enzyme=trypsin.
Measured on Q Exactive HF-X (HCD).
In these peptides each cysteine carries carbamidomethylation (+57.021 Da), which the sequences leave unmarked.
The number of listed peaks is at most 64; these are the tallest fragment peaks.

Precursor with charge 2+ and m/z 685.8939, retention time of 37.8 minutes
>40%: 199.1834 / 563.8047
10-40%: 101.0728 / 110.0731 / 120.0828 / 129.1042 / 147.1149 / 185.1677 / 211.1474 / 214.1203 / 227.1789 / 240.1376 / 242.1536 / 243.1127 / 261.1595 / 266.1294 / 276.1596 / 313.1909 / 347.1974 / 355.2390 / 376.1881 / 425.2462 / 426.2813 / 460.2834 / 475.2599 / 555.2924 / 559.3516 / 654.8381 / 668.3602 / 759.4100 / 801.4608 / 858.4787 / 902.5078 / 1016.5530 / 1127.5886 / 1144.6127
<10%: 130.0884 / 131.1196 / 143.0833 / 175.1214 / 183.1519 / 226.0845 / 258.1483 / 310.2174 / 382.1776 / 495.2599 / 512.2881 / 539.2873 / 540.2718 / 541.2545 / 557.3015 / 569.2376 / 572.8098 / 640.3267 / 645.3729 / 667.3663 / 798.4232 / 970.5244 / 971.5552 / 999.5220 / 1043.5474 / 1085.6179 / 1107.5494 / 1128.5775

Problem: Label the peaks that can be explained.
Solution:
101.0728 → Q immonium
129.1042 → y1-H2O
130.0884 → y1-NH3
147.1149 → y1
199.1834 → a2
227.1789 → b2
242.1536 → int IQ
243.1127 → int QN
258.1483 → y2-H2O
276.1596 → y2
347.1974 → y3
355.2390 → b3
460.2834 → y4
559.3516 → y5
563.8047 → y10-H2O^2
572.8098 → y10^2
801.4608 → y7
902.5078 → y8
999.5220 → y9-NH3
1016.5530 → y9
1127.5886 → y10-NH3
1144.6127 → y10

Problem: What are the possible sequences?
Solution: LIQNTNQVLAEK
Reliability: firm
Probably mixed in: AAAANIVPNTTGAAK/2 at m/z 685.39, with b2 143.0833, b3 214.1203, b6 512.2881, y8 759.4100, y9 858.4787, y11 1085.6179